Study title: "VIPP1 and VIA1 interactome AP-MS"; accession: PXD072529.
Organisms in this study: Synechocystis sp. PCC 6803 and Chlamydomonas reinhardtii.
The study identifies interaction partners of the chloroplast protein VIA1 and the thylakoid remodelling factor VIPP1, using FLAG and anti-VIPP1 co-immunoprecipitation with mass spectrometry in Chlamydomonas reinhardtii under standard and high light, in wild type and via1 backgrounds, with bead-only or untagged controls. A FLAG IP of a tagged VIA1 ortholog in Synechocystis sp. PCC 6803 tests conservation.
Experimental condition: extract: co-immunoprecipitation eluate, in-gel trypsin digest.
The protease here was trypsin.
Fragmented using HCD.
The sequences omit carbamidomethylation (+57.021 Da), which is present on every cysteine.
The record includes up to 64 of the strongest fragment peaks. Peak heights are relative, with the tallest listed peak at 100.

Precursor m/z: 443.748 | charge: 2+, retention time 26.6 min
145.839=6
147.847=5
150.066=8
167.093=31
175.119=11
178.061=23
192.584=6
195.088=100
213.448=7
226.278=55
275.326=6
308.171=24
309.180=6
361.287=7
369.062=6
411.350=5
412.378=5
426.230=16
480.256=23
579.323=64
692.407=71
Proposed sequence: GHLVAYAR
Assignment confidence: 0.98
Theoretical neutral mass: 885.4821 Da | Explained intensity: 67% | Bonds covered: 4 of 7 | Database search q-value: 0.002 | Taxon: Chlamydomonas reinhardtii | Stretches of unproven order: G1-H2, A5-A7
Matched peaks: b2 at 195.088 | y6 at 692.407 | y5 at 579.323 | a2 at 167.093 | b3 at 308.171 | y4 at 480.256 | y1 at 175.119